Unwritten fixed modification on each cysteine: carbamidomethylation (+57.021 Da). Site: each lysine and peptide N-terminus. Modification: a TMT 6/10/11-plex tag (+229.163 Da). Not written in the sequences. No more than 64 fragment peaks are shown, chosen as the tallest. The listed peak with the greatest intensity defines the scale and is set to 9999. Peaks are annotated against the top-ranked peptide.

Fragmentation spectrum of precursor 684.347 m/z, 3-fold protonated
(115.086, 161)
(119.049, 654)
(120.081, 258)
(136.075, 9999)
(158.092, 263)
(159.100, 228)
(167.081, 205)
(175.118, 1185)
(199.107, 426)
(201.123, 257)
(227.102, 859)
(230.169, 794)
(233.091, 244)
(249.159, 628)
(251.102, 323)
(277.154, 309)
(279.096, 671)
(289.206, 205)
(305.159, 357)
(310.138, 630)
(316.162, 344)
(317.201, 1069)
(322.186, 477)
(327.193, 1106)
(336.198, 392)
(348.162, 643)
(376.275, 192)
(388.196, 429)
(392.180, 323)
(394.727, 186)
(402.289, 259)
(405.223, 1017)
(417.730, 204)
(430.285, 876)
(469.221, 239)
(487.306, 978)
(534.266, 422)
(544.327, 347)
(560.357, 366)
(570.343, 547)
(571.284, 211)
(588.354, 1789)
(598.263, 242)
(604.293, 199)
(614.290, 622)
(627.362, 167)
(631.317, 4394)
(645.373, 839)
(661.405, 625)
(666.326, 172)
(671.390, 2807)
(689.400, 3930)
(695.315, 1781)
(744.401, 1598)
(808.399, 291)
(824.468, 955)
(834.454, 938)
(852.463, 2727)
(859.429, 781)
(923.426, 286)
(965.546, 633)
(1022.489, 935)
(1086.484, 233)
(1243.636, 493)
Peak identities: y1 at 175.118; y2 at 322.186; y3 at 469.221; y4 at 598.263; y5 at 695.315; y5²⁺ at 348.162; y6 at 808.399; y7 at 923.426; y8 at 1086.484; b1 at 317.201; b2 at 430.285; b3 at 487.306; b4 at 588.354; b5 at 689.400; b6 at 852.463; b7 at 965.546; b9 at 1243.636; y1-NH3 at 158.092; y2-NH3 at 305.159; y3-CH4SO at 405.223; y4-CH4SO at 534.266; y5-CH4SO at 631.317; y5-CH4SO²⁺ at 316.162; y6-CH4SO at 744.401; y7-CH4SO at 859.429; y8-CH4SO at 1022.489; b4-H2O at 570.343; b5-H2O at 671.390; b6-H2O at 834.454; a1 at 289.206; a2 at 402.289; a4 at 560.357; a5 at 661.405; a6 at 824.468; int(PE-CO) at 199.107; int(PE) at 227.102; int(YI-CO) at 249.159; int(YD-CO) at 251.102; int(YI) at 277.154; int(YD) at 279.096; int(IYD) at 392.180; F immonium at 120.081; Y immonium at 136.075; tag ion at 230.169
Putative IDs:
  SLGTTYIYDIPEM[+15.9949]FR - very high
PTMs: oxidation on M13; Chemical formula: C91[13C]4H144N19[15N]O28S; Theoretical neutral mass: 2050.0284 Da; Share of listed intensity explained: 87%; Bonds covered: 14 of 14; From protein: Acetyl-CoA carboxylase 1 (Acaca, Q5SWU9); Position in protein: 1591-1605; Taxon: Mus musculus; Observed mass: 2050.019 Da; Termini: one end was not made by the enzyme

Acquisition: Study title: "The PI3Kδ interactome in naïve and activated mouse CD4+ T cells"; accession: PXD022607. Source species: Mus musculus. Experimental condition: material: CD4+ T cell blasts; extract: streptavidin affinity purification; mixed: p110δ-AviTag vs control pull-down, unstimulated vs TCR-stimulated. The proteins had been digested by trypsin. MS/MS on Q Exactive Plus, fragmentation by HCD.